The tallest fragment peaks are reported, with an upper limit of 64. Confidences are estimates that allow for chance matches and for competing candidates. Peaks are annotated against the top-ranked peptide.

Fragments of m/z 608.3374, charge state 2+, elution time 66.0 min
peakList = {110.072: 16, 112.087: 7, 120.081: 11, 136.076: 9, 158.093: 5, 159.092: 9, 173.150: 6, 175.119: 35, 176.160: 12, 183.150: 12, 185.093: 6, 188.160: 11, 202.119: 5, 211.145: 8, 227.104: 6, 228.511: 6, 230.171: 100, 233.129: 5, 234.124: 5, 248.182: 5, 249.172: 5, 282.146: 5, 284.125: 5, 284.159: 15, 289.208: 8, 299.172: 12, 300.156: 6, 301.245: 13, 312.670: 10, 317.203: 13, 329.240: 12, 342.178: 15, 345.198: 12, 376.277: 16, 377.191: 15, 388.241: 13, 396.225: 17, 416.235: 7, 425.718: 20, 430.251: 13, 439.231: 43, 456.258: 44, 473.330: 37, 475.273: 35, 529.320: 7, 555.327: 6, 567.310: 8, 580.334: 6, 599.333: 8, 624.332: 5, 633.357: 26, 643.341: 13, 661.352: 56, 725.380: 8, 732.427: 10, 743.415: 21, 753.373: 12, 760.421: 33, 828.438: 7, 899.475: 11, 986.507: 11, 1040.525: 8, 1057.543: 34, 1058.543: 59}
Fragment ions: y1 175.119; y4 456.258; y5 555.327; y7 828.438; y8 899.475; b1 317.203; b2 388.241; b3 475.273; b4 661.352; b5 760.421; y1-NH3 158.093; y3-NH3 342.178; y4-NH3 439.231; b4-H2O 643.341; a1 289.208; a4 633.357; a5 732.427; parent-H2O²⁺ 599.333; internal PPS 282.146; imm. R-NH3 112.087; imm. W 159.092; whole tag 230.171
Top candidate: (tmt)-SASWVPPSR (0.99)
Molecular formula: C52[13C]4H87N14[15N]O15
Matched intensity: 49%
Bond coverage: 6 of 8
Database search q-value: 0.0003
Order taken from the database: P6-S8

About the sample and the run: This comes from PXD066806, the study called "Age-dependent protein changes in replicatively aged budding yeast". Origin (species): Saccharomyces cerevisiae. enzyme=trypsin. Run on Q Exactive.